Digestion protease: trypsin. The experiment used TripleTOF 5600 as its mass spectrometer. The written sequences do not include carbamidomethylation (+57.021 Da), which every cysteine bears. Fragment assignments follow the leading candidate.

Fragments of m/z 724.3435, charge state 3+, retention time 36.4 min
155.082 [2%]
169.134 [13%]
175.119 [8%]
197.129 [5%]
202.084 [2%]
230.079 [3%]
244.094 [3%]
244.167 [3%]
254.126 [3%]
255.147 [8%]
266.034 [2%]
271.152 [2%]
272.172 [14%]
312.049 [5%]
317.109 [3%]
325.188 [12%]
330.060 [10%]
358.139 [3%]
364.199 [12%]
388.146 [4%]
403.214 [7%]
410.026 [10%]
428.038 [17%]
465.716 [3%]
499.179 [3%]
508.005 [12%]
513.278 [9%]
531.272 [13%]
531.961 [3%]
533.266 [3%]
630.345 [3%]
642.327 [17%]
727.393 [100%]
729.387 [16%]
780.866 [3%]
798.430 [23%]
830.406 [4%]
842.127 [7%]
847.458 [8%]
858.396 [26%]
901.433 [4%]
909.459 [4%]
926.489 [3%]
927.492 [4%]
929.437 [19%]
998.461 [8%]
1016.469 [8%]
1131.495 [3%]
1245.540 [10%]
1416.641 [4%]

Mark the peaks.
175.119 → y1 +R
272.172 → y2 +P
403.214 → y3 +M
531.272 → y4 +Q
630.345 → y5 +V
727.393 → y6 +P
364.199 → y6^2
798.430 → y7 +A
926.489 → y8 +Q
271.152 → b2 +NR
513.278 → b4 +LE
642.327 → b5 +E
858.396 → b7 +SE
929.437 → b8 +A
1016.469 → b9 +S
1245.540 → b11 +ND
255.147 → y2-NH3
909.459 → y8-NH3
254.126 → b2-NH3
998.461 → b9-H2O
830.406 → a7
901.433 → a8
169.134 → PV-CO internal
197.129 → PV internal
202.084 → SN internal
230.079 → ND internal
244.094 → DQ internal
317.109 → SND internal
325.188 → PVQ internal
358.139 → NDQ internal
388.146 → ASND internal
927.492 → y8+i

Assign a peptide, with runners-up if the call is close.
NRLEESEASNDQAPVQMPR 99%

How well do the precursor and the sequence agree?
Using the theoretical m/z of 724.3430, one obtains an error of +0.6 ppm.

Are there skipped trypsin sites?
No cut occurred after R2, so the count is 1.

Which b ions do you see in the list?
b2, b4, b5, b7, b8, b9 and b11.

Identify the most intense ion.
Peak m/z 727.393 -> y6: the last 6 residues (PVQMPR), charge 1+.